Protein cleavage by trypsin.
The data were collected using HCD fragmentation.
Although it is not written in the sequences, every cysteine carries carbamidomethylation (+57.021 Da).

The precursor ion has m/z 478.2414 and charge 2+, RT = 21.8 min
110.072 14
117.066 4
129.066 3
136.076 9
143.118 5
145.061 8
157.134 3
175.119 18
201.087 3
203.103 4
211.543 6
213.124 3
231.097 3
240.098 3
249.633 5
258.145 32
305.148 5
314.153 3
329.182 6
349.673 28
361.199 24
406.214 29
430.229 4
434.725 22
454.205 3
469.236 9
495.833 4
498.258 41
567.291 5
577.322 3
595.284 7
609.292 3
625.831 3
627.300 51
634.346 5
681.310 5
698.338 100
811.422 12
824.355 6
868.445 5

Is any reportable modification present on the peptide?
No modifications to list.

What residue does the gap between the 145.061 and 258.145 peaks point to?
Difference 113.084, in line with leucine or isoleucine (L/I) (residue mass 113.084).

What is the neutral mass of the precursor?
The expression (m/z − 1.00728) × 2 evaluates to 954.468 Da.

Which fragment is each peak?
175.12  y1
361.20  y2
498.26  y3
627.30  y4
314.15  y4^2+
698.34  y5
349.67  y5^2+
811.42  y6
406.21  y6^2+
868.45  y7
434.73  y7^2+
145.06  b2
258.15  b3
329.18  b4
595.28  b6
609.29  y4-18
305.15  y4-18^2+
681.31  y5-17
117.07  a2
567.29  a6
469.24  prec-18^2+
201.09  int(AE)
110.07  immonium H

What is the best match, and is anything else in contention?
  SGLAEHWR - secure

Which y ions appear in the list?
y1, y2, y3, y4, y5, y6 and y7.